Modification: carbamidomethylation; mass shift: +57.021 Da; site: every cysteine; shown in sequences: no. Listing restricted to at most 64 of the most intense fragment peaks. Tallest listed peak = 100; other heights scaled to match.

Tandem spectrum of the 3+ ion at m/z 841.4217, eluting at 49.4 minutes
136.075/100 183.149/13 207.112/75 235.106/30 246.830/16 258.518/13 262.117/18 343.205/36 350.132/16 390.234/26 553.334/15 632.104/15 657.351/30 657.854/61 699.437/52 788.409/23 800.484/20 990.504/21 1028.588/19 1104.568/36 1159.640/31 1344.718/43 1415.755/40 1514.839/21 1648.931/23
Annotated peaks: y(3) +DKK at 390.23, y(6) +PLV at 699.44, y(7) +T at 800.48, y(9) +DL at 1028.59, y(10) +M at 1159.64, y(12) +GQ at 1344.72, y(13) +A at 1415.76, y(14) +V at 1514.84, b(2) +YA at 235.11, b(3) +D at 350.13, a(2) at 207.11, int. PLVDK at 553.33, imm. Y at 136.08
Proposed sequence: YADNSAADSLVAGQMDLTPLVDKK
P(correct): 90%
Formula: C108H176N28O39S; Share of listed intensity explained: 62%; Backbone bonds with an ion: 10 of 23; Protein: Thioredoxin-like protein (txl-1, G5EES9); Location: 105-128; Precursor neutral mass: 2521.243 Da; Order not shown by the fragments: Y1-A2, N4-L10, G13-Q14, D16-L17, P19-V21, D22-K24

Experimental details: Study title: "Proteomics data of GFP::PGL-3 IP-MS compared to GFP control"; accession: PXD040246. The sample is from Caenorhabditis elegans. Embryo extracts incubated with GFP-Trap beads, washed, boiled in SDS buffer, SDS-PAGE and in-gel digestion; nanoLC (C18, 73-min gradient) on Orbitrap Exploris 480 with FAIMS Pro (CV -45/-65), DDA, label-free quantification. The sample: material: embryos; treatment: heat stress (26 °C); extract: GFP-Trap immunoprecipitation. Proteins were digested with trypsin. Instrument: Orbitrap Exploris 480, HCD.